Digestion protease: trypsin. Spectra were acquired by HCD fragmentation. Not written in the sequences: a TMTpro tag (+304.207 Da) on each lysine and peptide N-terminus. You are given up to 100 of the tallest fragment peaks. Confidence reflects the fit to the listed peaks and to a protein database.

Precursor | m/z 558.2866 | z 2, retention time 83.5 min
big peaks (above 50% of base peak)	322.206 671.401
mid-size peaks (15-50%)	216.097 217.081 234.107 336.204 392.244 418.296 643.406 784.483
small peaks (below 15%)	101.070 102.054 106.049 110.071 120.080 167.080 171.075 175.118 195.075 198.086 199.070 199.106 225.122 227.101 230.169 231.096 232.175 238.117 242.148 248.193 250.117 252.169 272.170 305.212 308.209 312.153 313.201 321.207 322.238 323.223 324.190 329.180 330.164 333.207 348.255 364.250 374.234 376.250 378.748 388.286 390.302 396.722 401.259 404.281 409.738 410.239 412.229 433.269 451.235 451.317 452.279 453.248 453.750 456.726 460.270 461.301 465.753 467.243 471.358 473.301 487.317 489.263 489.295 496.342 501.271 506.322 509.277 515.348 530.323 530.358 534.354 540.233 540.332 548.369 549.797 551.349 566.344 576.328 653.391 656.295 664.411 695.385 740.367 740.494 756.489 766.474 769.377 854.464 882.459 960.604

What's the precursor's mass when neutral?
1114.559 Da, the result of (m/z minus 1.00728) times 2.

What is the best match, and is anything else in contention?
{"SPS(+79.97)LLQS": "98%"}

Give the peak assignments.
- 101.07: Q immonium
- 106.05: y(1)
- 216.10: y(2)-H2O
- 217.08: y(2)-NH3
- 234.11: y(2)
- 242.15: int. LQ
- 305.21: whole tag
- 329.18: y(3)-H2O
- 330.16: y(3)-NH3
- 364.25: a(1)
- 392.24: b(1)
- 460.27: y(4)
- 461.30: a(2)
- 489.30: b(2)
- 656.30: b(3)
- 671.40: b(4)-H3PO4
- 769.38: b(4)
- 784.48: b(5)-H3PO4
- 854.46: a(5)
- 882.46: b(5)

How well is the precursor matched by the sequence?
The computed m/z is 558.2871; the error is therefore -0.9 ppm.

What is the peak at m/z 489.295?
For m/z 489.295, the assignment is b(2): the first 2 residues (SP), charge 1+.

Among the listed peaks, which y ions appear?
y1, y2 and y4.